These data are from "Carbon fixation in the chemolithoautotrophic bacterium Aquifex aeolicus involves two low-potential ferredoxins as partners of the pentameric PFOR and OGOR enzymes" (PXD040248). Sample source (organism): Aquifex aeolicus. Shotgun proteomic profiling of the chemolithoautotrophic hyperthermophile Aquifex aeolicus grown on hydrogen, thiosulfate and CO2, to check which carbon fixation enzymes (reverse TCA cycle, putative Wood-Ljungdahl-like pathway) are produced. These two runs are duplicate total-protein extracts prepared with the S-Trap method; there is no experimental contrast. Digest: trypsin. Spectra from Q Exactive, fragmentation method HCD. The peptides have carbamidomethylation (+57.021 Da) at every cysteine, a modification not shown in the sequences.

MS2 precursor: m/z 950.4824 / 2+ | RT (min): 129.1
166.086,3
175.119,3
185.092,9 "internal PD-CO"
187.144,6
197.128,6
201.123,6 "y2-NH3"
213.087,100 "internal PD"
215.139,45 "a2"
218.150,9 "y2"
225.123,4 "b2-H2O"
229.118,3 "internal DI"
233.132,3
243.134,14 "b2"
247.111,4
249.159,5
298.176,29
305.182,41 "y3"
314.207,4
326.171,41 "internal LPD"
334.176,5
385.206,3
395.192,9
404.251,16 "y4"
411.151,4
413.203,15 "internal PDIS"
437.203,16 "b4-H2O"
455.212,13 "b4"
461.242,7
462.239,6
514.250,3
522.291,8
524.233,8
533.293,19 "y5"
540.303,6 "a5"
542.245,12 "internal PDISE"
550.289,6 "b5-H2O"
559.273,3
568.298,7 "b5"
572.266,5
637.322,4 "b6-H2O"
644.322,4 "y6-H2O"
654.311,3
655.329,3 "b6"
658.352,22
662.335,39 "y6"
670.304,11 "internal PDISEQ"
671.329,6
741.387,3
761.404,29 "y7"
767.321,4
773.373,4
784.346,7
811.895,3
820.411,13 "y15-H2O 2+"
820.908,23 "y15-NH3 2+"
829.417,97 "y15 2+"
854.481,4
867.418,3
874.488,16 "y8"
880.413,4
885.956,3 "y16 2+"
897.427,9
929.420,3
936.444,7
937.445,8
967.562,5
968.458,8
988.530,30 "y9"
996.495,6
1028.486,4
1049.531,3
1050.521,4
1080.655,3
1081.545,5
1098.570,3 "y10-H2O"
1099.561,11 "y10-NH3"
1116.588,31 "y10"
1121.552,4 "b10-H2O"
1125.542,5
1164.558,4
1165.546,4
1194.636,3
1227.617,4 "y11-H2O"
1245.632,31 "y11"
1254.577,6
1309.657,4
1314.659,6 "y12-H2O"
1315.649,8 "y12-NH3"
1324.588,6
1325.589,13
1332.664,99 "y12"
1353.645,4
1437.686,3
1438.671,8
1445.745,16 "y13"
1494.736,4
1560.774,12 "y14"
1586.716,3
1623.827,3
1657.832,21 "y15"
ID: ELPDISEQNLVEEVSAK - confident
Mods: none
Elemental formula: C81H134N20O32
Mass error: +1.5 ppm
Explained intensity: 73%
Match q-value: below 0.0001
From protein: Carbamoyl phosphate synthase small chain (carA, O66727)
Organism: Aquifex aeolicus
Order taken from the database: A16-K17
Probably co-isolated: LYGAGQDLLTDTFSGNVK (2+, m/z 949.98): 334.18 b3, 867.42 y8, 1081.55 y10, 1194.64 y11, 1309.66 y12, 1494.74 y14